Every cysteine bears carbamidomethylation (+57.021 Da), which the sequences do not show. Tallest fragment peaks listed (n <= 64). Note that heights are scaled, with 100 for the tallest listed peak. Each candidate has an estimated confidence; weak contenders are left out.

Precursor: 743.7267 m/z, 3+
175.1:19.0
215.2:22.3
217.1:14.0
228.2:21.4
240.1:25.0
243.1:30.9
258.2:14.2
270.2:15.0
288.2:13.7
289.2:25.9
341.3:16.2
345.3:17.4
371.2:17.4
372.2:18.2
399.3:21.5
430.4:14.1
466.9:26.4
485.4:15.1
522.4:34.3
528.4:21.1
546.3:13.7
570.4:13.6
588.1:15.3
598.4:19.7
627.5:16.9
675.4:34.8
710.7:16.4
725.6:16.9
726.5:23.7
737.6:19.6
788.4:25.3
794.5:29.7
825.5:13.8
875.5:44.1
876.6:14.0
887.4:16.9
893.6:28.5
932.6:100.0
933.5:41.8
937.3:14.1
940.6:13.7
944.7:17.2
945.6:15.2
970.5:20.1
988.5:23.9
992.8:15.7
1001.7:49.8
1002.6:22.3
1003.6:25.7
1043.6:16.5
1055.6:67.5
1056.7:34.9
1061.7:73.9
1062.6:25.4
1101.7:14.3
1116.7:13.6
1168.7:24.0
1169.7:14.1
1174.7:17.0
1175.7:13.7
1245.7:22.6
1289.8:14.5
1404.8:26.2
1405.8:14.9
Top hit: VKLEQQVDDLEGSLEQEK[Methyl]K
Conf.: 75%
Other candidates: VKLEQQVDDLEGSLEQE[Methyl]KK - 5%; VKLEQQVDDLEGSLEQEKK[Methyl] - 5%
Observed mass: 2228.158 Da
Peaks accounted for (best match):
* 289.2 = y2+
* 546.3 = y4+
* 675.4 = y5+
* 788.4 = y6+
* 875.5 = y7+
* 932.6 = y8+
* 466.9 = y8++
* 1061.7 = y9+
* 1174.7 = y10+
* 588.1 = y10++
* 1289.8 = y11+
* 1404.8 = y12+
* 1001.7 = y17++
* 228.2 = b2+
* 341.3 = b3+
* 598.4 = b5+
* 726.5 = b6+
* 825.5 = b7+
* 940.6 = b8+
* 1055.6 = b9+
* 1168.7 = b10+
* 1043.6 = y9-H2O+
* 522.4 = y9-H2O++
* 570.4 = a5+
* 528.4 = b9++ or y4-H2O+
* 876.6 = y7+ 13C
* 933.5 = y8+ 13C
* 1056.7 = b9+ 13C
* 1062.6 = y9+ 13C
* 1169.7 = b10+ 13C
* 1175.7 = y10+ 13C
* 1405.8 = y12+ 13C

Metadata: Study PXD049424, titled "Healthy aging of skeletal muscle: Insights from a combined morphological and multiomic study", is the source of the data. Organism: Homo sapiens. Sample details: material: skeletal muscle biopsy; clinical group: healthy (no neuromuscular disorder); extract: whole tissue protein lysate, tryptic digest. Protein digestion was performed with trypsin. These are HCD spectra acquired on Orbitrap Fusion Lumos. Fragment m/z values are accurate only to about 0.5.